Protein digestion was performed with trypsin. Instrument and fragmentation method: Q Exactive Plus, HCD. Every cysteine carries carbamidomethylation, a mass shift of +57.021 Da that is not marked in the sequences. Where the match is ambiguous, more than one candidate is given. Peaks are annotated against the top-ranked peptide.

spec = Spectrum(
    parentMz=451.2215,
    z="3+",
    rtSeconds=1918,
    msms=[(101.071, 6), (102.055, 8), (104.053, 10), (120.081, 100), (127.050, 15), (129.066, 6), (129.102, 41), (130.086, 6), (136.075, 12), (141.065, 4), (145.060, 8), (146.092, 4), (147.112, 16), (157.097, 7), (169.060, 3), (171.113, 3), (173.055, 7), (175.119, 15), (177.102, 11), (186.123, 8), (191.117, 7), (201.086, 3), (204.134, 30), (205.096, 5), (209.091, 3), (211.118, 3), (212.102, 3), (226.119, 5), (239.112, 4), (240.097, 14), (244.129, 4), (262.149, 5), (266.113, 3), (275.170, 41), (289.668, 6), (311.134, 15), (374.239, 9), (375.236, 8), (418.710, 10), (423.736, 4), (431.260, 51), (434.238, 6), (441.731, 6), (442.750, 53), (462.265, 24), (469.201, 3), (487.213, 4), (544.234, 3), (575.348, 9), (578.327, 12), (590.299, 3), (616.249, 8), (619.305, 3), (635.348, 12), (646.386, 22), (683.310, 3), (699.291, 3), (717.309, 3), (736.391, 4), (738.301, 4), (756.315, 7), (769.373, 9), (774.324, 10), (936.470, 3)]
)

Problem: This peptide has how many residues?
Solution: A total of 14 residues.

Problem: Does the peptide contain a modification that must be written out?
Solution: No.

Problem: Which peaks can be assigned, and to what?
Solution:
147.112 y1 +K
204.134 y2 +G
275.170 y3 +A
374.239 y4 +V
431.260 y5 +G
578.327 y6 +F
289.668 y6++
635.348 y7 +G
736.391 y8 +T
936.470 y10 +AE
590.299 y12++ +DK
173.055 b2 +GD
487.213 b5 +DKA
616.249 b6 +E
717.309 b7 +T
774.324 b8 +G
129.102 y1-H2O
130.086 y1-NH3
186.123 y2-H2O
469.201 b5-H2O
699.291 b7-H2O
756.315 b8-H2O
145.060 a2
101.071 int AG-CO
129.066 int AG
157.097 int GV
171.113 int VA
177.102 int GF-CO
201.086 int AE
205.096 int GF
244.129 int DK
102.055 imm E
120.081 imm F

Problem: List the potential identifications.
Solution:
- GDDKAETGFGVAGK 99%